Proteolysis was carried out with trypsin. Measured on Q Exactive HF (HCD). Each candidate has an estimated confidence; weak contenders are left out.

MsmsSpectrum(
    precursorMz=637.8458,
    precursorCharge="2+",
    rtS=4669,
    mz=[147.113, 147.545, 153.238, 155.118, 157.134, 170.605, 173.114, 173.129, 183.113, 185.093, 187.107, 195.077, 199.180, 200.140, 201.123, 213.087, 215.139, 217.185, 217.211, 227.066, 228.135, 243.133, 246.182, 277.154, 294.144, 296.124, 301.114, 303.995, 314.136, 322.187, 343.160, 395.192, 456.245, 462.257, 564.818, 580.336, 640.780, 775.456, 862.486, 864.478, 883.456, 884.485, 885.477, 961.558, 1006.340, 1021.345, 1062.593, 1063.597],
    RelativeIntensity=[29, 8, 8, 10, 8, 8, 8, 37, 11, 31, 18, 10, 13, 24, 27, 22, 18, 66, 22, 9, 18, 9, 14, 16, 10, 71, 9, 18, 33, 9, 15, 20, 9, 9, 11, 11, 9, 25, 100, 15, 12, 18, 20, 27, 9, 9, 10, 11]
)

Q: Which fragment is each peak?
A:
- y1, 147.11
- int(TV-CO), 173.13
- int(TV-H2O), 183.11
- a2, 185.09
- int(VS), 187.11
- b2-H2O, 195.08
- int(TV), 201.12
- b2, 213.09
- int(LT), 215.14
- y2, 246.18
- b3-H2O, 296.12
- b3, 314.14
- b4-H2O, 395.19
- y4, 462.26
- y11++, 580.34
- y7, 775.46
- y8, 862.49
- y9, 961.56

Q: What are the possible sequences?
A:
- DPTVSSLLTDVK, probability 99%

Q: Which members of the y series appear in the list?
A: y1, y2, y4, y7, y8, y9 and y11.

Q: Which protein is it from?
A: Glutathione-dependent dehydroascorbate reductase (LOC785216, E1BJ08), residues 540 to 551.